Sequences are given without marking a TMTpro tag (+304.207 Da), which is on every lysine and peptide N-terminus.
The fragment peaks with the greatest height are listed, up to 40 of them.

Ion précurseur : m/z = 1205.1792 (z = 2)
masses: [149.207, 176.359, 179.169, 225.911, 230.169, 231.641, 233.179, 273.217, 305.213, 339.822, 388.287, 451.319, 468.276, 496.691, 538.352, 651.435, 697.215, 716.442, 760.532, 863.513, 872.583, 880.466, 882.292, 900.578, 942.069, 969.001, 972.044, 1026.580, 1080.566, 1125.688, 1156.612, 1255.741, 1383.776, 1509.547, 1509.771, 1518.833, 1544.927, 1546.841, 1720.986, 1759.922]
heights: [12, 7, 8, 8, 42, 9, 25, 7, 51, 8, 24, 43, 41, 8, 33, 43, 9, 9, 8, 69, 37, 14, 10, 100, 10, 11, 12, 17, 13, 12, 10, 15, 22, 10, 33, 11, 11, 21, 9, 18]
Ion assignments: 451.319 [y1+ +K], 538.352 [y2+ +S], 651.435 [y3+ +L], 863.513 [y5+ +PD], 1026.580 [y6+ +Y], 1509.771 [y10+], 468.276 [b1+ +Y], 900.578 [b2+ +K], 1125.688 [b4+ +PQ], 1383.776 [b6+ +EE], 1546.841 [b7+ +Y], 872.583 [a2+], 1518.833 [a7+], 305.213 [intact tag]
Assignment: YKPQEEYPDLSK [confident, 99%]
Formula: C92[13C]21H176N18[15N]6O32 | Share of listed intensity explained: 62% | Cleavages seen: 8 of 11 | Precursor neutral mass: 2408.344 Da

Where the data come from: Source organism: Mus musculus. Sample details: strain: C57BL/6J; genotype: wild type; mixed in run: ages 6, 15, 24 and 30 months. The proteins underwent trypsin digestion. The instrument was Orbitrap Fusion Lumos.